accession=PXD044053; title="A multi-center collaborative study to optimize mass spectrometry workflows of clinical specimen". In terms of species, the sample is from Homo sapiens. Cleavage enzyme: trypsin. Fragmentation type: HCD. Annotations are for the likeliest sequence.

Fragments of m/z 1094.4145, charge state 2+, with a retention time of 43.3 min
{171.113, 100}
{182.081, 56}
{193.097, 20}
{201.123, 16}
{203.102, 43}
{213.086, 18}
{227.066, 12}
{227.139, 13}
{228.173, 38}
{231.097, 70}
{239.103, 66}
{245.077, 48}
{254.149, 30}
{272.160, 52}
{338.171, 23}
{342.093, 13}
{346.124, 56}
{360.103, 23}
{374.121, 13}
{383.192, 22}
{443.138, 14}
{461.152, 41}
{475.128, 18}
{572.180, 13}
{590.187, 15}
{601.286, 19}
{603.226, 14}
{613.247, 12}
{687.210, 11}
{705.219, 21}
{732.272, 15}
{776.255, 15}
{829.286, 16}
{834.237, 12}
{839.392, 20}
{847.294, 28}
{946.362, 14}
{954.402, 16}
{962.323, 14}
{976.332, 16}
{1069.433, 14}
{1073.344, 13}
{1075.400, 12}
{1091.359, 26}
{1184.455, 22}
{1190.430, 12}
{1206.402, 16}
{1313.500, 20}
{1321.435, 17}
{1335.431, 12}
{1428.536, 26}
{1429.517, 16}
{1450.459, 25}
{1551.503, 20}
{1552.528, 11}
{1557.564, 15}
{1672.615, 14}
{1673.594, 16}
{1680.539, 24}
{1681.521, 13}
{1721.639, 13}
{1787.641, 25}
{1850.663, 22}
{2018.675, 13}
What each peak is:
182.081 → y1 +Y
239.103 → y2 +G
338.171 → y3 +V
839.392 → y7
954.402 → y8 +D
1069.433 → y9 +D
1184.455 → y10 +D
1313.500 → y11 +E
1428.536 → y12 +D
1557.564 → y13 +E
1672.615 → y14 +D
1787.641 → y15 +D
171.113 → b2 +AV
272.160 → b3 +T
1721.639 → b15
1850.663 → b16 +E
254.149 → b3-H2O
383.192 → b4-H2O
613.247 → b6-H2O
342.093 → int(EDD-H2O)
346.124 → int(TED)
360.103 → int(EDD)
374.121 → int(EDE)
461.152 → int(TEDD)
475.128 → int(DDED)
Peptide: AVTEDDEDEDDDKEDEVGY
Estimated probability: 99%
Could also be: n/a
Modifications: none | Chemical formula: C87H126N20O46 | Mass error: +0.4 ppm | Intensity explained: 49% | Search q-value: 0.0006 | Protein's organism: Homo sapiens | Precursor neutral mass: 2186.814 Da | Specificity: one end was not made by the enzyme | Residues the ladder does not order: A1-V2, K13-D15